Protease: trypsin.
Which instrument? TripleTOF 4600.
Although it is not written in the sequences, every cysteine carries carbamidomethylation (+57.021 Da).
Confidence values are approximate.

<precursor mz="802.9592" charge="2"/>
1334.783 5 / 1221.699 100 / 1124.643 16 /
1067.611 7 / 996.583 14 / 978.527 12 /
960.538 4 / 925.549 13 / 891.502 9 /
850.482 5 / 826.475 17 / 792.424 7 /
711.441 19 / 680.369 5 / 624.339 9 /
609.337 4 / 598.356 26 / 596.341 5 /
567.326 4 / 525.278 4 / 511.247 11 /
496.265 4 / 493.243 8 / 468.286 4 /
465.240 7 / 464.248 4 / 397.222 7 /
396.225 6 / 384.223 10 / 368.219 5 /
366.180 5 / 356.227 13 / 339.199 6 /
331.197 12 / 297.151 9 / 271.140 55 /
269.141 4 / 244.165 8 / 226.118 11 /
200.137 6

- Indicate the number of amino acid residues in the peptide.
  Residue count: 17.

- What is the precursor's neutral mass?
  The neutral mass is 1603.904 Da, from (m/z − 1.00728) × 2.

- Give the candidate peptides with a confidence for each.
  1. GVNLPGAAVDLPAVSPK | 99%

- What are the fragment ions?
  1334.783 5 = y(14) / 1221.699 100 = y(13) / 1124.643 16 = y(12) /
1067.611 7 = y(11) / 996.583 14 = y(10) / 978.527 12 = unassigned /
960.538 4 = unassigned / 925.549 13 = y(9) / 891.502 9 = unassigned /
850.482 5 = unassigned / 826.475 17 = y(8) / 792.424 7 = unassigned /
711.441 19 = y(7) / 680.369 5 = b(8) / 624.339 9 = unassigned /
609.337 4 = b(7) / 598.356 26 = y(6) / 596.341 5 = unassigned /
567.326 4 = unassigned / 525.278 4 = unassigned / 511.247 11 = unassigned /
496.265 4 = unassigned / 493.243 8 = unassigned / 468.286 4 = unassigned /
465.240 7 = unassigned / 464.248 4 = b(5)-NH3 / 397.222 7 = unassigned /
396.225 6 = int(PGAAV) / 384.223 10 = b(4) / 368.219 5 = unassigned /
366.180 5 = unassigned / 356.227 13 = a(4) / 339.199 6 = unassigned /
331.197 12 = y(3) / 297.151 9 = unassigned / 271.140 55 = b(3) /
269.141 4 = unassigned / 244.165 8 = y(2) / 226.118 11 = int(PGA) /
200.137 6 = unassigned

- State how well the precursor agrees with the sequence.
  The error is +6.5 ppm, given a calculated m/z of 802.9540.

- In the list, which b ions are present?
  b3, b4, b7 and b8.

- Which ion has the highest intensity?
  At m/z 1221.699: y(13), corresponding to the last 13 residues (PGAAVDLPAVSPK), charge 1+.